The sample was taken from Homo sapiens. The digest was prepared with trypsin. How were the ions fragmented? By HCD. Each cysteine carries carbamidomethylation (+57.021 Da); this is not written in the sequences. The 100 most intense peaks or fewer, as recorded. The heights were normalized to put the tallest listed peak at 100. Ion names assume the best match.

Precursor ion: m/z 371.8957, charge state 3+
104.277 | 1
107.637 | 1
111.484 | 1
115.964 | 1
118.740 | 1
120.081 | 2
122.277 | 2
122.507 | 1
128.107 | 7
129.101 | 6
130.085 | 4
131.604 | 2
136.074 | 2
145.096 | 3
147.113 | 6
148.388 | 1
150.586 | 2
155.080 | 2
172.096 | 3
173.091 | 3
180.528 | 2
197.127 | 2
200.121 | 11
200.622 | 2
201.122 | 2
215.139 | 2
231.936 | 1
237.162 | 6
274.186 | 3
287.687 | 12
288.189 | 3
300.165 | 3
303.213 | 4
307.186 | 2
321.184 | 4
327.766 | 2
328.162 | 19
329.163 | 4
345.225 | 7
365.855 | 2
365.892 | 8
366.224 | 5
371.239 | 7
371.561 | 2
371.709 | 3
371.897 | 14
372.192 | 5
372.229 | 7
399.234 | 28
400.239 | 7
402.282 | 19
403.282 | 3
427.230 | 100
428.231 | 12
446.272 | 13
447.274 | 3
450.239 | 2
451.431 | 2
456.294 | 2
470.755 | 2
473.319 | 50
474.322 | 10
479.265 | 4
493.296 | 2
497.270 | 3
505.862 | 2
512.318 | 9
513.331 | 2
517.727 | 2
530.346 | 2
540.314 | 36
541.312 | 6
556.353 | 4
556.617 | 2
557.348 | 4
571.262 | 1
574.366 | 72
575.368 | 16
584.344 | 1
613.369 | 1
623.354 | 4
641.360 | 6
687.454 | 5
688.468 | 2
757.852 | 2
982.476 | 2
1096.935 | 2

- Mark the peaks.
  147.113 is y1, 303.213 is y2, 402.282 is y3, 473.319 is y4, 237.162 is y4²⁺, 574.366 is y5, 287.687 is y5²⁺, 687.454 is y6, 328.162 is b2, 427.230 is b3, 540.314 is b4, 641.360 is b5, 321.184 is b5²⁺, 129.101 is y1-H2O, 130.085 is y1-NH3, 456.294 is y4-NH3, 556.353 is y5-H2O, 623.354 is b5-H2O, 300.165 is a2, 399.234 is a3, 512.318 is a4, 613.369 is a5, 365.892 is prec-H2O³⁺, 371.897 is prec³⁺, 145.096 is internal TA-CO, 155.080 is internal TA-H2O, 173.091 is internal TA, 197.127 is internal IT-H2O, 215.139 is internal IT, 288.189 is y5²⁺ M+1, 329.163 is b2 M+1, 366.224 is prec-H2O³⁺ M+1, 372.229 is prec³⁺ M+1, 400.239 is a3 M+1, 403.282 is y3 M+1, 428.231 is b3 M+1, 474.322 is y4 M+1, 541.312 is b4 M+1, 575.368 is y5 M+1

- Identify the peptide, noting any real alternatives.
  #1 (+42.01)-REVITAVRK (very strong)

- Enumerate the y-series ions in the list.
  y1, y2, y3, y4, y5 and y6.

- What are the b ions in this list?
  b2, b3, b4 and b5.

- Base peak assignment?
  The peak at m/z 427.230 is the ion b3, which here means the first 3 residues (REV), charge 1+.

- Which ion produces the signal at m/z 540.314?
  The ion b4 accounts for m/z 540.314: the first 4 residues (REVI), charge 1+.